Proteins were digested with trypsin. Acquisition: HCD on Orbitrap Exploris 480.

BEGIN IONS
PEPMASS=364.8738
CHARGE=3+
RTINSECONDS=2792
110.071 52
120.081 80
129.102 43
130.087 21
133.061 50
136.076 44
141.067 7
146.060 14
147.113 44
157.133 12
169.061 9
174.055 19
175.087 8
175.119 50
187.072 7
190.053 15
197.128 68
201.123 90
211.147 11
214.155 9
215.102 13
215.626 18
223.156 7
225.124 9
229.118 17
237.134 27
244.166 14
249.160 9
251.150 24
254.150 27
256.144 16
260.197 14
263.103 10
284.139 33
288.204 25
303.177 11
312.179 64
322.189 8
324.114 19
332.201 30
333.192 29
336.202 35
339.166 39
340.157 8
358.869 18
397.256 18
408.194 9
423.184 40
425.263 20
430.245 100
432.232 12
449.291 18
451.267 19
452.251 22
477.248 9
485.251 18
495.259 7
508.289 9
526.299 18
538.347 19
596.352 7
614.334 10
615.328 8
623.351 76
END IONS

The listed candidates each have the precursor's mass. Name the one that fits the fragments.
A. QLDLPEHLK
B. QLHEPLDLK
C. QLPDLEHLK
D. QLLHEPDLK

Which one? A, QLDLPEHLK. Matched b and y ions by option: 6 for A, 2 for B, 4 for C and 2 for D.

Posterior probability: 0.99
Interpreted peaks:
623.351 y5
312.179 y5++
110.071 Imm-H
147.113 y1
129.102 y1-H2O
339.166 b3-H2O
452.251 b4-H2O
130.087 y1-NH3
526.299 y4
397.256 y3
358.869 precursor-H2O+++
260.197 y2
303.177 y5-H2O++
508.289 y4-H2O
225.124 b2-NH3
477.248 internal LPEH
214.155 a2
322.189 y8+++